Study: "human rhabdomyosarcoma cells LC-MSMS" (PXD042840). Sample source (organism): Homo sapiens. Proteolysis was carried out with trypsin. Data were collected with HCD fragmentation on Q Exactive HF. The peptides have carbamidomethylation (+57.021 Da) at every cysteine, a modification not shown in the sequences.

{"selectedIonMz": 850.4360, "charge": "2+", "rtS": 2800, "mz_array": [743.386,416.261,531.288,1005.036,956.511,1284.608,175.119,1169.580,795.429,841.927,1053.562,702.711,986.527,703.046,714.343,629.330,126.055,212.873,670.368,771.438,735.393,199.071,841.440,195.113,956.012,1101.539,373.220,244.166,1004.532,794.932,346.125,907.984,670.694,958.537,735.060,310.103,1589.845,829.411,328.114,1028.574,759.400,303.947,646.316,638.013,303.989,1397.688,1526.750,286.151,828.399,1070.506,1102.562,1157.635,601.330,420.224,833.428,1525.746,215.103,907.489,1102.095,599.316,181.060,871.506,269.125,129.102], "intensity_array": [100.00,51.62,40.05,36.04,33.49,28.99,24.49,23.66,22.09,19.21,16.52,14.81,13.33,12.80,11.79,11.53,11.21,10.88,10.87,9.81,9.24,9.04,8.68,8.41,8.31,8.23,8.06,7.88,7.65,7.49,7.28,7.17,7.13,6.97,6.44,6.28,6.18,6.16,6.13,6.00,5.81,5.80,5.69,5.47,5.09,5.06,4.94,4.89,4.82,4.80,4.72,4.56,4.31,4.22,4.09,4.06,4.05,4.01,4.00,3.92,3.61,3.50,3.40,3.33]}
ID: VDVERDNLLDDLQR - 99%
Mods: none | Mass error: +2.2 ppm | Share of listed intensity explained: 48% | Bonds covered: 10 of 13 | Species: Homo sapiens
Matched peaks:
743.386,y(12)^2
416.261,y(3)
531.288,y(4)
1284.608,b(11)
175.119,y(1)
1169.580,b(10)
841.927,p-NH3^2
986.527,y(8)
714.343,b(6)
629.330,y(10)^2
759.400,y(6)
646.316,y(5)
1397.688,b(12)
1526.750,b(13) isotope
286.151,y(2)-NH3
1525.746,b(13)
215.103,b(2)
599.316,b(5)